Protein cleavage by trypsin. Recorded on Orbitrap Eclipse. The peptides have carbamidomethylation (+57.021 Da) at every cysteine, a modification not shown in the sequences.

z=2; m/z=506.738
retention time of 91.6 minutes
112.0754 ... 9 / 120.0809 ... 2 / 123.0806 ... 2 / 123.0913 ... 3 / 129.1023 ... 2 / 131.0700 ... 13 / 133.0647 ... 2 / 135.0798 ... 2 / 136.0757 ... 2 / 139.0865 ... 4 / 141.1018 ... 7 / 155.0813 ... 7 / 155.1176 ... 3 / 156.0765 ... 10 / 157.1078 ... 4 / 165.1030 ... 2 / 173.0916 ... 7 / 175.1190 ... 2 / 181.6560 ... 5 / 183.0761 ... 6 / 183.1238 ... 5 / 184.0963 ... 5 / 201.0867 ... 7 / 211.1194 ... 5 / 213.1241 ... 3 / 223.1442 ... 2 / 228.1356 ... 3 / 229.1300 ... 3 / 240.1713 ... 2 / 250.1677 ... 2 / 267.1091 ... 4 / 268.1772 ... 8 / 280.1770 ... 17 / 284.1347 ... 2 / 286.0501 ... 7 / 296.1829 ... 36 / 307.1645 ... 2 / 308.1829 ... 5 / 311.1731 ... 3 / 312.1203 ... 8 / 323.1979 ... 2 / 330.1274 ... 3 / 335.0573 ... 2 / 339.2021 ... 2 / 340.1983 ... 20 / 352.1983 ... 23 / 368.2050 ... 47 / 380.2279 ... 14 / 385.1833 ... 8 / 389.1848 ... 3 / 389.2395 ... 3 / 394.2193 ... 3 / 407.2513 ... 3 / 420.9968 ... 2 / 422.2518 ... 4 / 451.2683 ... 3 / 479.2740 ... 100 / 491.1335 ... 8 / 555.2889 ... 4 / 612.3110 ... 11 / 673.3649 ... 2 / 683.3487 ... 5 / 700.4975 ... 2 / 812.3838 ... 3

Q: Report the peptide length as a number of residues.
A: Number of residues: 10.

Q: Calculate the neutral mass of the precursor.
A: From (m/z − 1.00728) × 2 we get 1011.461 Da.

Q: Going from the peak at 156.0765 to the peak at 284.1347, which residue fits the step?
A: Spacing 128.0582 -> glutamine (Q), residue mass 128.0586.

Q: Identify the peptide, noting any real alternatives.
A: EAEAGGITQH (confident, 99%)

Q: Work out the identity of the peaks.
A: {"156.0765": "y1", "173.0916": "a2", "183.0761": "b2-H2O", "201.0867": "b2", "267.1091": "y2-NH3", "284.1347": "y2", "312.1203": "b3-H2O", "330.1274": "b3", "385.1833": "y3", "555.2889": "y5", "612.3110": "y6", "683.3487": "y7", "812.3838": "y8"}

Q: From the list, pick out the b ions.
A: b2 and b3.

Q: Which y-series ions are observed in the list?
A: y1, y2, y3, y5, y6, y7 and y8.

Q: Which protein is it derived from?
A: Translation initiation factor IF-2 (infB, P9WKK1), residues 425 to 434.